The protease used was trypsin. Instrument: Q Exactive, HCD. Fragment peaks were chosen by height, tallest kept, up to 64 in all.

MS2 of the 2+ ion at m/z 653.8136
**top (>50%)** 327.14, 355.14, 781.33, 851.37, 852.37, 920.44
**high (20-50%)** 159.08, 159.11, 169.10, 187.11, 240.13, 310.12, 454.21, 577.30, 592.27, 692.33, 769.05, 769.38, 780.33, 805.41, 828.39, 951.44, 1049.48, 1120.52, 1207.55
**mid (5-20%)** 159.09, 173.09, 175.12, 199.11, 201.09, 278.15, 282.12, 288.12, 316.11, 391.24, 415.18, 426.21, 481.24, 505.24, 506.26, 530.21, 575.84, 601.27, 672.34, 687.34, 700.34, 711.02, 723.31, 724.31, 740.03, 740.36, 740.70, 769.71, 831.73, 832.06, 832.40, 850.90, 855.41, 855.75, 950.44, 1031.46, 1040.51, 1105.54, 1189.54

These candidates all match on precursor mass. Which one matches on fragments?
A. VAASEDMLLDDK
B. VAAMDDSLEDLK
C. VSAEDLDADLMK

Option C. For the b and y ions, the match counts are 1 for A, 1 for B and 11 for C.

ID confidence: high, 99%
Annotation:
m/z 920.44: y8
m/z 1120.52: y10
m/z 1207.55: y11
m/z 1049.48: y9
m/z 692.33: y6
m/z 805.41: y7
m/z 169.10: b2-H2O
m/z 159.11: a2
m/z 577.30: y5
m/z 187.11: b2
m/z 240.13: b3-H2O
m/z 391.24: y3
m/z 506.26: y4
m/z 278.15: y2
m/z 288.12: internal SAE
m/z 1031.46: y9-H2O
m/z 415.18: internal DLDA
m/z 316.11: internal AED
m/z 1189.54: y11-H2O